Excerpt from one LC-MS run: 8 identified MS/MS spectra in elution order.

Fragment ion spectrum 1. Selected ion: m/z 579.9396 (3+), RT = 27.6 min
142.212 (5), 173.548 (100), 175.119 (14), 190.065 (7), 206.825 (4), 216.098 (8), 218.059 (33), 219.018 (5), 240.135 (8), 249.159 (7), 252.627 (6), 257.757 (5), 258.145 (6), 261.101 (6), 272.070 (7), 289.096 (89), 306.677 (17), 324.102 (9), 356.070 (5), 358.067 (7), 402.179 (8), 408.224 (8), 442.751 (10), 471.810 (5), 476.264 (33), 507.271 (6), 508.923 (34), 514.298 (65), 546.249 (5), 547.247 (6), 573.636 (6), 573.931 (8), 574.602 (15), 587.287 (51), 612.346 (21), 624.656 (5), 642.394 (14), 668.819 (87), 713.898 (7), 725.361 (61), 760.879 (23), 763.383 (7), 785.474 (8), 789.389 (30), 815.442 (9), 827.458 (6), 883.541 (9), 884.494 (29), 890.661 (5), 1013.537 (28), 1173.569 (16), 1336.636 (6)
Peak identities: 175.119: y1 | 190.065: a2 | 218.059: b2 | 261.101: a3 | 289.096: b3 | 324.102: int YC[Carbamidomethyl] | 402.179: b4 | 442.751: y8++ | 507.271: y9++ | 514.298: y4 | 573.931: parent-H2O+++ | 587.287: y10++ | 642.394: y5 | 668.819: y11++ | 725.361: y12++ | 760.879: y13++ | 789.389: y14++ | 884.494: y8 | 1013.537: y9 | 1173.569: y10 | 1336.636: y11
Match: C[Carbamidomethyl]GALYC[Carbamidomethyl]EGGQKPLER
Probability correct: 99%
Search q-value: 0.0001; Protein match: Disintegrin and metalloproteinase domain-containing protein 8 (Adam8, Q05910); Organism: Mus musculus

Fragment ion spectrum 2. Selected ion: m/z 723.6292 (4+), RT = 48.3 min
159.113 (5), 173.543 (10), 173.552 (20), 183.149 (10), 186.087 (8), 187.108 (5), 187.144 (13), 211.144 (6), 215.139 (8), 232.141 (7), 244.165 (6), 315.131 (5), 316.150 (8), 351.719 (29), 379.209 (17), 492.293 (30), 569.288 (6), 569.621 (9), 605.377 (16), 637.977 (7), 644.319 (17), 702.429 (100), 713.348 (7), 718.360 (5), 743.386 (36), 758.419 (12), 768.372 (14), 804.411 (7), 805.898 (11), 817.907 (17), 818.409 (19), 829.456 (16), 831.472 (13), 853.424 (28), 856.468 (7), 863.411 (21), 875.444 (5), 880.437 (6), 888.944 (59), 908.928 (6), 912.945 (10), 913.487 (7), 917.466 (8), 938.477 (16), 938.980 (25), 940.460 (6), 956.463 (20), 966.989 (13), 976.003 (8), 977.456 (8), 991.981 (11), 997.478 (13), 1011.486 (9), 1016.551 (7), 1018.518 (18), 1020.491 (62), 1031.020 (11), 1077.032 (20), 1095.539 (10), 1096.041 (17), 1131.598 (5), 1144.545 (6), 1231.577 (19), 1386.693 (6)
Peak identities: 183.149: int PL-CO | 186.087: int GQ | 211.144: int PL | 232.141: y2 | 315.131: int GQE | 351.719: y6++ | 379.209: y3 | 492.293: y4 | 569.288: b14+++ | 569.621: b14+++ isotope | 605.377: y5 | 702.429: y6 | 768.372: b12++ | 817.907: b13++ | 818.409: b13++ isotope | 831.472: y7 | 853.424: b14++ | 880.437: b15-NH3++ | 888.944: b15++ | 938.477: b16++ | 938.980: b16++ isotope | 966.989: b17++ | 1016.551: y9 | 1031.020: b18++ | 1095.539: b19++ | 1096.041: b19++ isotope
Match: LVQYDHHYLHTQVAAVGQEPLLFGR
Probability correct: 99%
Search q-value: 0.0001; Protein match: Antigen peptide transporter 1 (Tap1, P21958); Organism: Mus musculus

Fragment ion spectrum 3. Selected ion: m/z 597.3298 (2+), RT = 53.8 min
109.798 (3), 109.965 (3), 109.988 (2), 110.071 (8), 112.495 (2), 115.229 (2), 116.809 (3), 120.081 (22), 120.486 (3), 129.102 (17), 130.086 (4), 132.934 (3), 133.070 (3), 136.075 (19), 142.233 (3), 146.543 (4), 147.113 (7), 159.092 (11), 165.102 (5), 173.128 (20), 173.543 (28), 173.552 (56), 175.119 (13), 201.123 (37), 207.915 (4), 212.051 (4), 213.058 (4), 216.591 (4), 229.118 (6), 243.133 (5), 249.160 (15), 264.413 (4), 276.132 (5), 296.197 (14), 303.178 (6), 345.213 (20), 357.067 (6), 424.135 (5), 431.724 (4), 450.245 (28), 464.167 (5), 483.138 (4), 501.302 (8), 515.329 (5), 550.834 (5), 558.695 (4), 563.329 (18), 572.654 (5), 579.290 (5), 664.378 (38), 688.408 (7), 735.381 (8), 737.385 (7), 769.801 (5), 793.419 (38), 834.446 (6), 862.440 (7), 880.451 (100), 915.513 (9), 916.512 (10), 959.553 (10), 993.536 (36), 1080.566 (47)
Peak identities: 120.081: imm F | 173.128: a2 | 175.119: y1 | 201.123: b2 | 276.132: int FQ | 296.197: b3-H2O | 303.178: y2 | 431.724: y7-H2O++ | 450.245: y3 | 563.329: y4 | 664.378: y5 | 793.419: y6 | 862.440: y7-H2O | 880.451: y7 | 993.536: y8 | 1080.566: y9
Match: LSLSETLFQR
Probability correct: 99%
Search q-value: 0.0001; Protein match: Phosphatidylinositol 3,4,5-trisphosphate 5-phosphatase 1 (Inpp5d, Q9ES52); Organism: Mus musculus

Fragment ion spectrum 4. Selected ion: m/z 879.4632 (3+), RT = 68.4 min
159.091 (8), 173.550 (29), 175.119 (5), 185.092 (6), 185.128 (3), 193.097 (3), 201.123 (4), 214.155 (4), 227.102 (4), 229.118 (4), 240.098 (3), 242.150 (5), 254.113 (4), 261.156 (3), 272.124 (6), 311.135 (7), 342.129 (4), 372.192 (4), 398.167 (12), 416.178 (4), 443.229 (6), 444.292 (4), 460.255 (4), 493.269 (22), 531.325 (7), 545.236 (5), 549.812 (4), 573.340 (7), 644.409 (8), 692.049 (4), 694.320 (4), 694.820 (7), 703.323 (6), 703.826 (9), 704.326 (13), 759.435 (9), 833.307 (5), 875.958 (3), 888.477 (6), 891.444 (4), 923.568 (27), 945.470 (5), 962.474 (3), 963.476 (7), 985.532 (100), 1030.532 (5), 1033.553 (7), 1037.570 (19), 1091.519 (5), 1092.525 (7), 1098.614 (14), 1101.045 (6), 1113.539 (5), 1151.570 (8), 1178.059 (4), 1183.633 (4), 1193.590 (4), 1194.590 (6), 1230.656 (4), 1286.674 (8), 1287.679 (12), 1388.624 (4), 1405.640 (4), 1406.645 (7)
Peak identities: 159.091: imm W | 185.092: b2 | 254.113: b3-H2O | 261.156: y2 | 272.124: b3 | 311.135: b4-H2O | 398.167: b5-H2O | 416.178: b5 | 545.236: b6-H2O | 875.958: y16++ | 923.568: y8 | 985.532: b10 | 1037.570: y19++
Match: [Acetyl]-AASGSFPLLVEGSWGPDPPKNLINK
Probability correct: 90%
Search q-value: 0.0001; Protein match: Protein mono-ADP-ribosyltransferase PARP14 (Parp14, Q2EMV9); Organism: Mus musculus

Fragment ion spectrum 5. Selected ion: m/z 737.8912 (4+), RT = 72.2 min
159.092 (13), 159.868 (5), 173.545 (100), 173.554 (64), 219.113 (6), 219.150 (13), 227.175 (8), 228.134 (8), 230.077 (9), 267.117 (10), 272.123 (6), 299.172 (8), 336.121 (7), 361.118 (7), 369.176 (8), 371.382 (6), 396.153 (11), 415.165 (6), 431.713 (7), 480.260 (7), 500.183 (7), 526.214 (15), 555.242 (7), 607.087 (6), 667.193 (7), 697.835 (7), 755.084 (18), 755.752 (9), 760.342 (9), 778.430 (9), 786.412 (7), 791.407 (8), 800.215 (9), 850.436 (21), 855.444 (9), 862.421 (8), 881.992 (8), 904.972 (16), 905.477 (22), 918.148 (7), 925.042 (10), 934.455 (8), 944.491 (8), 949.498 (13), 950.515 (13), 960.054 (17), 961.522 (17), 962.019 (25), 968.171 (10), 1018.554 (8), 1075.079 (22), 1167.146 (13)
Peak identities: 272.123: b3 | 431.713: y7++ | 500.183: b5-NH3 | 778.430: y20+++ | 791.407: y13++ | 855.444: y14++ | 862.421: y7 | 904.972: y15++ | 905.477: y15++ isotope | 961.522: y16++ | 962.019: y16++ isotope | 1075.079: y18++ | 1167.146: y20++
Match: GVDNMVAINLIVQHIQDILNGDLC[Carbamidomethyl]KR
Probability correct: 90%
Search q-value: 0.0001; Protein match: Uridine-cytidine kinase 1 (Uck1, P52623); Organism: Mus musculus

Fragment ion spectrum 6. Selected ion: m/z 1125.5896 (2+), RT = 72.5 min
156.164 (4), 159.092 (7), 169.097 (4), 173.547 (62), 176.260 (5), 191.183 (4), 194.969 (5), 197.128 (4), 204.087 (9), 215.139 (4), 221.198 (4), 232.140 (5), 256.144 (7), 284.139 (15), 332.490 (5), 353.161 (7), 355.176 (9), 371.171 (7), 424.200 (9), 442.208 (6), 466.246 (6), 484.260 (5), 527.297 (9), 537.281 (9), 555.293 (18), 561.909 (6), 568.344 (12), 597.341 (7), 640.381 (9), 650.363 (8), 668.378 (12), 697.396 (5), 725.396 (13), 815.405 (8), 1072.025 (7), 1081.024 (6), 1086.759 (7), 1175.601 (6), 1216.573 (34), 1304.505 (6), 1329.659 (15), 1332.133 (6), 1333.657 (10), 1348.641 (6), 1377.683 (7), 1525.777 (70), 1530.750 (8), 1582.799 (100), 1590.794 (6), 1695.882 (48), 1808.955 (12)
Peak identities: 159.092: imm W | 169.097: b2 | 197.128: int PV | 232.140: y2 | 256.144: int PW-CO | 284.139: int PW | 353.161: int PWS-H2O | 355.176: b3 | 371.171: int PWS | 424.200: b4-H2O | 442.208: b4 | 527.297: a5 | 537.281: b5-H2O | 555.293: b5 | 597.341: int PWSLL | 640.381: a6 | 650.363: b6-H2O | 668.378: b6 | 725.396: b7 | 815.405: y7 | 1216.573: y10 | 1329.659: y11 | 1525.777: y13 | 1582.799: y14 | 1695.882: y15 | 1808.955: y16
Match: APWSLLGPVLSWQFSSYVGR
Probability correct: 99%
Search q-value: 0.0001; Protein match: Signal transducer and activator of transcription (Stat2, Q3UDU1); Organism: Mus musculus

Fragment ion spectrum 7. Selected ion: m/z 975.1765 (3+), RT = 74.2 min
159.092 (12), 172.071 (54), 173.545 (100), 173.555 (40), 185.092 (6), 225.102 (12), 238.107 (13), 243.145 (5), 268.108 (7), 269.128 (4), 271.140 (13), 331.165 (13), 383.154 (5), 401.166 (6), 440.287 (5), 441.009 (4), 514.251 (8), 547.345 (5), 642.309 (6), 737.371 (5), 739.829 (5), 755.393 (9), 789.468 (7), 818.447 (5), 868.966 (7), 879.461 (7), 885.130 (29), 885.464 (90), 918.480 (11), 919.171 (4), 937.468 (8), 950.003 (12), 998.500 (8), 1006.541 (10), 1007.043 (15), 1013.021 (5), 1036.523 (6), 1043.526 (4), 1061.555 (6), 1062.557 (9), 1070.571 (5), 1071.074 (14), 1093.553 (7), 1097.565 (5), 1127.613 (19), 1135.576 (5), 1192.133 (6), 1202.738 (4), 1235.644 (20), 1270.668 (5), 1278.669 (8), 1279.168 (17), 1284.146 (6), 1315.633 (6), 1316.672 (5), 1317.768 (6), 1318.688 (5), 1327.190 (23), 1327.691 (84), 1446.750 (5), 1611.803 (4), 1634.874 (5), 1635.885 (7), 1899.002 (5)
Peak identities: 159.092: imm W | 172.071: b2 | 243.145: a3 | 271.140: b3 | 401.166: int PSSE | 514.251: int PSSEL | 547.345: y5 | 642.309: int PSSELQ | 789.468: y7 | 885.130: y23+++ | 950.003: y16++ | 1006.541: y17++ | 1007.043: y17++ isotope | 1061.555: y18-H2O++ | 1070.571: y18++ | 1071.074: y18++ isotope | 1202.738: y11 | 1278.669: y22++ | 1279.168: y22++ isotope | 1317.768: y12 | 1318.688: y23-NH3++ | 1327.190: y23++ | 1634.874: y14 | 1635.885: y14 isotope | 1899.002: y16
Match: GNVPSSELQIYTWMDATLKELTSLVK
Probability correct: 90%
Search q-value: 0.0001

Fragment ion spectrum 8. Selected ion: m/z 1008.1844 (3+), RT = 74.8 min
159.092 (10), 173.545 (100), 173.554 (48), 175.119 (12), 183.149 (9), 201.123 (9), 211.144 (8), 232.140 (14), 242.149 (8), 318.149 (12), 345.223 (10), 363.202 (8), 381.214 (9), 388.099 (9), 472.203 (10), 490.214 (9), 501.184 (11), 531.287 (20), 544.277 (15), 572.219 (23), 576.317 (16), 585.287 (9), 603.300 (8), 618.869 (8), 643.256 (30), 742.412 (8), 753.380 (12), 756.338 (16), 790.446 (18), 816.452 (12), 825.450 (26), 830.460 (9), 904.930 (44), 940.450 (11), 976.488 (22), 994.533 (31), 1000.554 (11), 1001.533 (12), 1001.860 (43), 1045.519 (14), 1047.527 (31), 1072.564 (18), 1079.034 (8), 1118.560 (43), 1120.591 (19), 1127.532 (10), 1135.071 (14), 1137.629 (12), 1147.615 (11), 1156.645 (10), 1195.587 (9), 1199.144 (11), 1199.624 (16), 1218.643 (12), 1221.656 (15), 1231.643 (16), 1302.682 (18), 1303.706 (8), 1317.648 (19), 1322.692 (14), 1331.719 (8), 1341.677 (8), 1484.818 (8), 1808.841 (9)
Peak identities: 175.119: y1 | 232.140: y2 | 242.149: int ALG | 345.223: y3 | 472.203: b5-H2O | 490.214: b5 | 531.287: y5 | 585.287: b6-H2O | 603.300: b6 | 816.452: y8 | 976.488: y9 | 1047.527: y10 | 1118.560: y11 | 1231.643: y12 | 1302.682: y13
Match: SATETIGSFLDSTSPLLAIAAC[Carbamidomethyl]TALGEIGR
Probability correct: 90%
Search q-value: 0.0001; Protein match: Proteasome adapter and scaffold protein ECM29 (Ecpas, Q6PDI5); Organism: Mus musculus

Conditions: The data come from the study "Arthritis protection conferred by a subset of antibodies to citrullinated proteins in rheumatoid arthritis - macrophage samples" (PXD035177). The sample was prepared from Mus musculus. Sample details: material: macrophage protein extract; treatment: LPS stimulation overnight; dose: 500 ng/ml LPS; extract: immunoprecipitation with biotinylated monoclonal antibody. Enzyme used for proteolysis: trypsin. Spectra were recorded on Orbitrap Fusion Lumos using HCD fragmentation.